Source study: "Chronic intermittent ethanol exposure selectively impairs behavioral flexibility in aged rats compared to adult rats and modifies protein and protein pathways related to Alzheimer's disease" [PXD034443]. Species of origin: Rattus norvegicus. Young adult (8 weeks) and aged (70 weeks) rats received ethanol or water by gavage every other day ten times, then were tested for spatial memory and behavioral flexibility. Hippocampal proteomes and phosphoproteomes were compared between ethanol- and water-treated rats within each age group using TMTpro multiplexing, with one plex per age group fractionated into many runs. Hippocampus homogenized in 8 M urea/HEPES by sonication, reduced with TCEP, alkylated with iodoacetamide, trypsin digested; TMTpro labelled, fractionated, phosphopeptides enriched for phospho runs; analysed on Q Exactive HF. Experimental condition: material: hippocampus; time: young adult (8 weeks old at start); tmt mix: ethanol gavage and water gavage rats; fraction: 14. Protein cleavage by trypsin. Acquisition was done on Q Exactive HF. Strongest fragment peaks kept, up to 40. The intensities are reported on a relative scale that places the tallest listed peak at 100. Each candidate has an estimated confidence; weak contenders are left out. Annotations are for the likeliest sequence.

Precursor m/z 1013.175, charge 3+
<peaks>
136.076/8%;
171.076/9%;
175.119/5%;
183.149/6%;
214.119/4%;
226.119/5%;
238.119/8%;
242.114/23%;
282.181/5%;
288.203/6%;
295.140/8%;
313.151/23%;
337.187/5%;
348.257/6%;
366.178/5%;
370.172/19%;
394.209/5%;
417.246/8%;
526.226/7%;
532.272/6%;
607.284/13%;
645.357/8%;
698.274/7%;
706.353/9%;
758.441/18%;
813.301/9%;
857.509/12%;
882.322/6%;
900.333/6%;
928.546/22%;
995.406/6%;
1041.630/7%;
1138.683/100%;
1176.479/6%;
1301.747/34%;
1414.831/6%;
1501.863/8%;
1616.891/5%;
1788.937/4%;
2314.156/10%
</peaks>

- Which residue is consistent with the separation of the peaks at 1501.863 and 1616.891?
  A difference of 115.028 is observed; it matches aspartate (D), residue mass 115.027.

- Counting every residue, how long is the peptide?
  Peptide length = 32 residues.

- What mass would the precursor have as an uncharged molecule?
  3036.503 Da, the result of (m/z minus 1.00728) times 3.

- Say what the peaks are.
  175.119 (y1 +R) | 288.203 (y2 +L) | 417.246 (y3 +E) | 532.272 (y4 +D) | 645.357 (y5 +I) | 758.441 (y6 +L) | 857.509 (y7 +V) | 928.546 (y8 +A) | 1041.630 (y9 +I) | 1138.683 (y10 +P) | 1301.747 (y11 +Y) | 1414.831 (y12 +L) | 1501.863 (y13 +S) | 1616.891 (y14 +D) | 1788.937 (y16 +GD) | 2314.156 (y23) | 171.076 (b2 +[+42.0106]-AG) | 242.114 (b3 +A) | 313.151 (b4 +A) | 370.172 (b5 +G) | 295.140 (b4-H2O) | 607.284 (b8-H2O) | 706.353 (b9-H2O) | 214.119 (a3) | 226.119 (int AGP) | 282.181 (int PIA) | 136.076 (imm Y)

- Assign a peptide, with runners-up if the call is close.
  [+42.0106]-AGAAGPGTVPGAAGGDGDDSLYPIAVLIDELR (99%)

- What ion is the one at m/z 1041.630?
  m/z 1041.630 = y9; the last 9 residues (IAVLIDELR), charge 1+.

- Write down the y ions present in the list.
  y1, y2, y3, y4, y5, y6, y7, y8, y9, y10, y11, y12, y13, y14, y16 and y23.

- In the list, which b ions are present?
  b2, b3, b4 and b5.